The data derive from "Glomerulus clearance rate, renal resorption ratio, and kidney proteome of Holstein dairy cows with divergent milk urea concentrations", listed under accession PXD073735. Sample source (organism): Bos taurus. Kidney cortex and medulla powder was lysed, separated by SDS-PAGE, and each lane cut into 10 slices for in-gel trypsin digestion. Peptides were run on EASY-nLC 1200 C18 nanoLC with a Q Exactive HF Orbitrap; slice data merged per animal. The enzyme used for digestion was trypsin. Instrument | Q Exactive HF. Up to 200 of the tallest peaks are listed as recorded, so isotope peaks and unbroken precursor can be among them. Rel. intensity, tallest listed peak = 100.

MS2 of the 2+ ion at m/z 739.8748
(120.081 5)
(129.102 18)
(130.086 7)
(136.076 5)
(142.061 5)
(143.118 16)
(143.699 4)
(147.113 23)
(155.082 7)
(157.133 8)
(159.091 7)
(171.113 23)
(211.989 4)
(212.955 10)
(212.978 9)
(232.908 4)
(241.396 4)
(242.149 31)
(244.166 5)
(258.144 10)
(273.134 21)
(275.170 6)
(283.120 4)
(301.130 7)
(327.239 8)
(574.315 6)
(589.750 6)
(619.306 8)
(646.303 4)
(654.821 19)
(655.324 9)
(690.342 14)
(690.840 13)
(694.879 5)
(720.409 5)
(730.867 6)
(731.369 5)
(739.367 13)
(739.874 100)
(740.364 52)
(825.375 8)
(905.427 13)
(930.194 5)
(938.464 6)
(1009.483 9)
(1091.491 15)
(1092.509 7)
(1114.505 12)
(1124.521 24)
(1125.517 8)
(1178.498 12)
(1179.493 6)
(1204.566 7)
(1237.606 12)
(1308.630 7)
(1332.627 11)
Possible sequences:
  VAAIDALNDGELQK plus a sodium ion in place of a proton (+21.982 Da), site not determined [90%]
Protein: Heat shock 70kD protein binding protein (ST13, A7E3S8)
Species: Bos taurus
Matched peaks: 129.10 [y1-H2O+] | 130.09 [y1-NH3+] | 143.12 [a2+] | 147.11 [y1+] | 171.11 [b2+] | 242.15 [b3+] | 258.14 [y2-NH3+] | 275.17 [y2+] | 574.32 [y5+] | 619.31 [y11++] | 646.30 [y12-NH3++] | 654.82 [y12++] | 655.32 [y12++ isotope] | 690.34 [y13++] | 690.84 [y13++ isotope] | 730.87 [parent-H2O++] | 731.37 [parent-H2O++ isotope] | 739.87 [parent++] | 825.38 [y7+] | 905.43 [b9+] | 938.46 [y8+] | 1009.48 [y9+] | 1091.49 [b11+] | 1124.52 [y10+] | 1125.52 [y10+ isotope] | 1204.57 [b12+] | 1237.61 [y11+] | 1308.63 [y12+] | 1332.63 [b13+]